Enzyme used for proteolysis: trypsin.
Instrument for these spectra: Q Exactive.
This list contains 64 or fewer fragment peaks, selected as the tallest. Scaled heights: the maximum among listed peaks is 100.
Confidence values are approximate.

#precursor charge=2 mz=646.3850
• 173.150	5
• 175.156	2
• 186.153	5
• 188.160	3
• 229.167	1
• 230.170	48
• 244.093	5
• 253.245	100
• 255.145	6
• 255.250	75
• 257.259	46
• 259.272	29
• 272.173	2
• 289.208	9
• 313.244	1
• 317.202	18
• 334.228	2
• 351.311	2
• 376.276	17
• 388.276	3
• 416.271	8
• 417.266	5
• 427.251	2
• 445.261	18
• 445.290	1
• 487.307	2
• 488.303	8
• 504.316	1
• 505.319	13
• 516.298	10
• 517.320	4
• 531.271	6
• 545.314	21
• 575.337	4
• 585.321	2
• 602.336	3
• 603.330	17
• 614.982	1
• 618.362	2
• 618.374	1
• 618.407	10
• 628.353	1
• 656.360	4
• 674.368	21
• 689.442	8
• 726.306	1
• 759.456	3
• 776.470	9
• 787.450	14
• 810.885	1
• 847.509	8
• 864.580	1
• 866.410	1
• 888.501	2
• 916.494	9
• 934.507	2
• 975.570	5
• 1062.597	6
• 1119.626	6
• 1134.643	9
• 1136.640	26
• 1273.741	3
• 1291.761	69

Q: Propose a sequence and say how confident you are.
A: (tmt)-SQASALEK(tmt)
Estimated probability: 0.99
Alternatives: -

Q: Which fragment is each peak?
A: 376.276 y_1, 505.319 y_2, 618.407 y_3, 689.442 y_4, 776.470 y_5, 847.509 y_6, 975.570 y_7, 317.202 b_1, 445.261 b_2, 516.298 b_3, 603.330 b_4, 674.368 b_5, 787.450 b_6, 916.494 b_7, 487.307 y_2-H2O, 427.251 b_2-H2O, 585.321 b_4-H2O, 656.360 b_5-H2O, 289.208 a_1, 417.266 a_2, 488.303 a_3, 575.337 a_4, 759.456 a_6, 888.501 a_7, 1291.761 p, 230.170 intact tag